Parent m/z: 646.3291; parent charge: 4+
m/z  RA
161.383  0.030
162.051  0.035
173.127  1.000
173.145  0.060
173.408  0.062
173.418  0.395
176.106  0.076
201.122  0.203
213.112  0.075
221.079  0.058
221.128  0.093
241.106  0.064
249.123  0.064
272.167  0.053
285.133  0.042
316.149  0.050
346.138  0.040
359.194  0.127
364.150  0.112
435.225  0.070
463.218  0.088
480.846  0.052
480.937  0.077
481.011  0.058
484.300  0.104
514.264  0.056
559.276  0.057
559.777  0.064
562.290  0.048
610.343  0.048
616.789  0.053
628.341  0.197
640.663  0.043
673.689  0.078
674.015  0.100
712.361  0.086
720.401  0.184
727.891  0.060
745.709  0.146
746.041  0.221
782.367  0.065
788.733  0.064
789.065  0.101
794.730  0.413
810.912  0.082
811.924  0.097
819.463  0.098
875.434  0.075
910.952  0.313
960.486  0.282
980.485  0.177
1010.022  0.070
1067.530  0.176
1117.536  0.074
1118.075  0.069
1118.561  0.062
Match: SLFTDVVAEKDLFHC(cm)VSFTLPR
Confidence in the match: 0.99
Competing matches: nothing close
Chemical formula: C118H180N28O35S; Error: -0.5 ppm; Share of listed intensity explained: 65%; Bond coverage: 13 of 21; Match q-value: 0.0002; Protein: Alpha-2-macroglobulin (A2M, Q7SIH1); Residues: 72-93; Protein's organism: Bos taurus; Neutral mass: 2581.287 Da; Residues the ladder does not order: S1-L2, K10-F13, S17-L20, P21-R22
Assignments:
272.17: y2
720.40: y6
819.46: y7
980.49: y8
1117.54: y9
559.28: y9^2
810.91: y13^2
875.43: y14^2
910.95: y15^2
960.49: y16^2
640.66: y16^3
1010.02: y17^2
673.69: y17^3
1067.53: y18^2
745.71: y19^3
794.73: y20^3
201.12: b2
173.13: a2
221.13: internal-FT-CO
249.12: internal-FT
285.13: internal-FH
316.15: internal-TDV
346.14: internal-FTD-H2O
364.15: internal-FTD
435.23: internal-VSFT
463.22: internal-FTDV
559.78: y9^2 iso1
746.04: y19^3 iso1

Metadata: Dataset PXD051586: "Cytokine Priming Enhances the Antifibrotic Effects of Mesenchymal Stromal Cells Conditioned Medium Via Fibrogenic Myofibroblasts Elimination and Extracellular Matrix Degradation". Sample origin: Homo sapiens. The sample: strain: adipose-derived mesenchymal stromal cells; material: conditioned medium; treatment: none (resting); extract: proteins retained on 3 kDa filter. The digesting enzyme was trypsin. The peptides were measured on Orbitrap Fusion.